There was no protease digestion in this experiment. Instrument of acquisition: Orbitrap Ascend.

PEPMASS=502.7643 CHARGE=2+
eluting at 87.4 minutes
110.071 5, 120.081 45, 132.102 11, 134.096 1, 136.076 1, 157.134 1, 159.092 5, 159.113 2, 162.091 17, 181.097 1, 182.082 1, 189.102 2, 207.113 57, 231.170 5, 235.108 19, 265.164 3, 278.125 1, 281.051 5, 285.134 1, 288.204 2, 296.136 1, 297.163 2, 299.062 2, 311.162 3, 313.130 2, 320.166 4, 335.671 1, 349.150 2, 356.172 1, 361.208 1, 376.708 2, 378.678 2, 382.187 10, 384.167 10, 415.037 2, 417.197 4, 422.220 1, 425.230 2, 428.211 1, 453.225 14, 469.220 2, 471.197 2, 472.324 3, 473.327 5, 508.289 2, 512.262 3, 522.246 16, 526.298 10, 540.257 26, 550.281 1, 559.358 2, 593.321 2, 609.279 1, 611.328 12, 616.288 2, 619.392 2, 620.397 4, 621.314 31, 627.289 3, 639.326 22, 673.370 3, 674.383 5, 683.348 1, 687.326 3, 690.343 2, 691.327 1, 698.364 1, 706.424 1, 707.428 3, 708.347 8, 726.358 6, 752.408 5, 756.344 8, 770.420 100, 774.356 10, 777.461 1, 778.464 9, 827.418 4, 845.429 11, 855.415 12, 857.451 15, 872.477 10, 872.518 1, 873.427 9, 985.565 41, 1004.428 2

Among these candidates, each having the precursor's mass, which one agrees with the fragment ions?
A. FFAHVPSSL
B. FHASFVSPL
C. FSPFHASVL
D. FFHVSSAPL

Answer: C
Count the b and y ions that match: 3 for A, 5 for B, 11 for C and 3 for D.

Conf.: very strong
Ion assignments: 132.102 y1, 231.170 y2, 526.298 y5, 673.370 y6, 770.420 y7, 857.451 y8, 235.108 b2, 616.288 b5, 687.326 b6, 774.356 b7, 873.427 b8, 508.289 y5-18, 752.408 y7-18, 376.708 y7-18^2, 756.344 b7-18, 378.678 b7-18^2, 855.415 b8-18, 428.211 b8-18^2, 207.113 a2, 845.429 a8, 278.125 internal HAS-18, 285.134 internal FH, 296.136 internal HAS, 356.172 internal FHA, 382.187 internal PFH, 453.225 internal PFHA, 469.220 internal SPFH, 540.257 internal PFHAS, 639.326 internal PFHASV, 110.071 H immonium, 120.081 F immonium